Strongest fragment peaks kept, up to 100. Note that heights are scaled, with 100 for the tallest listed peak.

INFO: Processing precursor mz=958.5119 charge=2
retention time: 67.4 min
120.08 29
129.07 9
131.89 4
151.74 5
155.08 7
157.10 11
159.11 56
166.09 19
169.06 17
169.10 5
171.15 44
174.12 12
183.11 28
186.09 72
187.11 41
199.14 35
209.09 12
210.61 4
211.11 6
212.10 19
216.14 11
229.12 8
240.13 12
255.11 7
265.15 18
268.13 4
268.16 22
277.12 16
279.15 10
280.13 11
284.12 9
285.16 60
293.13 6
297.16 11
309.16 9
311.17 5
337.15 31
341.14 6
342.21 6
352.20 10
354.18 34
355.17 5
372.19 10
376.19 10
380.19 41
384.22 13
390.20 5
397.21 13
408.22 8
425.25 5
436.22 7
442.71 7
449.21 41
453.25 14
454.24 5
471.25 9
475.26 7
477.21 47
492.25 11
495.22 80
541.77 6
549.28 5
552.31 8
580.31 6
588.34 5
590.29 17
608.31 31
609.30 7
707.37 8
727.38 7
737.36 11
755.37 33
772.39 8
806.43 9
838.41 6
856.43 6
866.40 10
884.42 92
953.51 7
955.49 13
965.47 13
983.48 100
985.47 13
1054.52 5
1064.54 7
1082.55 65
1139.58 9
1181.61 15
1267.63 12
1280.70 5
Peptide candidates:
1. VVPGGPADLFEVVGQVSVF (0.90)
Calculated monoisotopic mass: 1915.0091 Da | Error: +0.1 ppm | Backbone bonds with an ion: 8 of 18 | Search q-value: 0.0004 | Peptide ends: one end was not made by the enzyme
Labelled peaks: 120.08: imm(F), 166.09: y1, 171.15: a2, 199.14: b2, 265.15: y2, 806.43: b9, 953.51: b10, 1064.54: b11-H2O, 1082.55: b11, 1181.61: b12, 1280.70: b13

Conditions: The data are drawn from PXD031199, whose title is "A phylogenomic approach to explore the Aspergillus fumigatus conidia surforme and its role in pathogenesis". Conditions of this sample: material: conidial surface peptides (trypsin shaving); medium: potato dextrose agar. Digested with trypsin. The instrument in this experiment was Q Exactive HF.